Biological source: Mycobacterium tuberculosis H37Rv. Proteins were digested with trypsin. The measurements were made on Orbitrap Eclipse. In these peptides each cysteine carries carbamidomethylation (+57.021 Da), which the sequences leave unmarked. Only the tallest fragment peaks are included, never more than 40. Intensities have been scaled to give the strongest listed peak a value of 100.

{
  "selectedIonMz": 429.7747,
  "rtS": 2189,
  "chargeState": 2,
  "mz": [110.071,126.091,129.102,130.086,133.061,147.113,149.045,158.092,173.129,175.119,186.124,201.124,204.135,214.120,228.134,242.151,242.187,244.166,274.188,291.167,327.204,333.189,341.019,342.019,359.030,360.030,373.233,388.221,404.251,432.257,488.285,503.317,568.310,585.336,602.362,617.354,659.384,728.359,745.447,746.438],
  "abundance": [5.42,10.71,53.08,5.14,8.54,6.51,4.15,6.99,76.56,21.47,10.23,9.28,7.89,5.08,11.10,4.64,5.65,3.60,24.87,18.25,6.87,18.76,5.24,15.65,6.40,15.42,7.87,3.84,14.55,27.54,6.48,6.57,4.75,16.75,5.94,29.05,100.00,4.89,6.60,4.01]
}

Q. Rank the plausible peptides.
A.
1) LKNVLSGK (99%)

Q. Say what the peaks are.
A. 129.102 y1-H2O | 130.086 y1-NH3 | 147.113 y1 | 186.124 y2-H2O | 204.135 y2 | 242.187 b2 | 291.167 y3 | 373.233 y7 2+ | 404.251 y4 | 503.317 y5

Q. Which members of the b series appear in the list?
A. b2.

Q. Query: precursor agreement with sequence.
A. By calculation the m/z is 429.7740, which means an error of +1.6 ppm.